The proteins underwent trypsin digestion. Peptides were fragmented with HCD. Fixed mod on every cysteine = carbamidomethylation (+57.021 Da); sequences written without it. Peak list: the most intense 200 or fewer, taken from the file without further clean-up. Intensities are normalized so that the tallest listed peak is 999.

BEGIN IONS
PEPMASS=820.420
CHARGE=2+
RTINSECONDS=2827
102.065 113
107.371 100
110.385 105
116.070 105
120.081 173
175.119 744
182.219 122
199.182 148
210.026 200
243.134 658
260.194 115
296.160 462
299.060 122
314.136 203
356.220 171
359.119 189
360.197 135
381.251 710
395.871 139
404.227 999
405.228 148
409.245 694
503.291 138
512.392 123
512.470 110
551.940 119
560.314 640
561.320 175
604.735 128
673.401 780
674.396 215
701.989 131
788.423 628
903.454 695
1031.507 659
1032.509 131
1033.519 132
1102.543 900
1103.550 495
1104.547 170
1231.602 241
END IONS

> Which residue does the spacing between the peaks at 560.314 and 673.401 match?
Peak-to-peak difference 113.087; matches leucine or isoleucine (L/I), residue mass 113.084.

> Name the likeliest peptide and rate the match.
(-17.03)-QALLEAQDDLGVTQR, almost certain

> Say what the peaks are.
y1 +R	175.119
y3 +TQ	404.227
y4 +V	503.291
y5 +G	560.314
y6 +L	673.401
y7 +D	788.423
y8 +D	903.454
y9 +Q	1031.507
y10 +A	1102.543
y11 +E	1231.602
b3 +(-17.03)-QAL	296.160
b4 +L	409.245
a4	381.251
int LE	243.134
int LLE	356.220
int QDD	359.119
y3 13C	405.228
y5 13C	561.320
y9 13C	1032.509
y9 13C2	1033.519
y10 13C	1103.550
y10 13C2	1104.547